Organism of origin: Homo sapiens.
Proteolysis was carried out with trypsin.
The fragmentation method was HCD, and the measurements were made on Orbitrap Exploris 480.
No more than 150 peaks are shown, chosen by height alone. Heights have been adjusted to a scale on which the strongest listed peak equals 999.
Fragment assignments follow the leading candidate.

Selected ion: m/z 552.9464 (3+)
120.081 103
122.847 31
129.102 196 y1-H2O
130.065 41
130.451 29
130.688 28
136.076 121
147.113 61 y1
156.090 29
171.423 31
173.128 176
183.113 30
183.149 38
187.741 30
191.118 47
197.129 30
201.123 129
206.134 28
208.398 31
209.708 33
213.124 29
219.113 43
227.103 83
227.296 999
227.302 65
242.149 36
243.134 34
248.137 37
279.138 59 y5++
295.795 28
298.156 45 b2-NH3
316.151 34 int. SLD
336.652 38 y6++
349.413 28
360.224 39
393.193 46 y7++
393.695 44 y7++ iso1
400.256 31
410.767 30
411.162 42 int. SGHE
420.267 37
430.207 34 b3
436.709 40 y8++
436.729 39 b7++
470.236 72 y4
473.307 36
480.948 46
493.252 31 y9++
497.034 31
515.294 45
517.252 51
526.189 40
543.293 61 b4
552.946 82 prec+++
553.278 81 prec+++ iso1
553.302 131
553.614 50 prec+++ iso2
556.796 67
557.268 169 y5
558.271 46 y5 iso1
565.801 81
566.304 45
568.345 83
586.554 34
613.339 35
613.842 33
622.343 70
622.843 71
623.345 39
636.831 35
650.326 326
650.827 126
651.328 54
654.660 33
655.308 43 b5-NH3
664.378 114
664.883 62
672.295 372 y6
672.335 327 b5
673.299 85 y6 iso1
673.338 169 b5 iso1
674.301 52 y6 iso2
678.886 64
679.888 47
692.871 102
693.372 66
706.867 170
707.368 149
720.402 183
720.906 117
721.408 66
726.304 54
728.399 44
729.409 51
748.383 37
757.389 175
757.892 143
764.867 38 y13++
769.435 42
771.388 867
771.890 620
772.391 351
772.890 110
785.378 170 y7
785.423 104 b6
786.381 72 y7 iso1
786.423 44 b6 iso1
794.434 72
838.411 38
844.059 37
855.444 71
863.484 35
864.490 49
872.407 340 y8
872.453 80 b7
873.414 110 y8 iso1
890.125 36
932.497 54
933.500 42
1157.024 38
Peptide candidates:
  KWDLEISLDSGHEK (99%)
Modifications: none | Chemical formula: C73H113N19O25 | Bonds covered: 10 of 13 | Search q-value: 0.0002 | Organism: Homo sapiens | Observed mass: 1655.817 Da